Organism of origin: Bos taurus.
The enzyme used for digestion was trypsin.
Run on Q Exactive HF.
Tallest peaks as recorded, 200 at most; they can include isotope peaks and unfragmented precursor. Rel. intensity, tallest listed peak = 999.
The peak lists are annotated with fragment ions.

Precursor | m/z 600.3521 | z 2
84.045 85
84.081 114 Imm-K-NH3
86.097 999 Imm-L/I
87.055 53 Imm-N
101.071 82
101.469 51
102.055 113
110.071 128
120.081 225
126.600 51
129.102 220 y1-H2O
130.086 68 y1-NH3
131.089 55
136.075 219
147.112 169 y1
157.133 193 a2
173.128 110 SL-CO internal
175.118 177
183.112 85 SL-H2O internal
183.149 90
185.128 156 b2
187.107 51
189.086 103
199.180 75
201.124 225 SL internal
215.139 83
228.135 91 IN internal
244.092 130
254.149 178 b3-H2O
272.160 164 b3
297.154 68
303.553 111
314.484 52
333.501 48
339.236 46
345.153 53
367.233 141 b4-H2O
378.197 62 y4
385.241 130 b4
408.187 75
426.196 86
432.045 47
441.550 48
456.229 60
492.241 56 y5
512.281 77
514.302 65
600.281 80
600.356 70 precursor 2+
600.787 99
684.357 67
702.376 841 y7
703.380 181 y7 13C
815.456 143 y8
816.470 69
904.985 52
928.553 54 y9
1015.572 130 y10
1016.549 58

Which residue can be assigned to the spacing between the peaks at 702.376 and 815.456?
With a residue mass of 113.084, leucine or isoleucine (L/I) matches the gap of 113.080.

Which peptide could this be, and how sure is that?
IASLLPINSGSK (0.99)

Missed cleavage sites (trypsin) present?
Count: 0.

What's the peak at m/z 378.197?
The peak at m/z 378.197 belongs to y4, i.e. the last 4 residues (SGSK), charge 1+.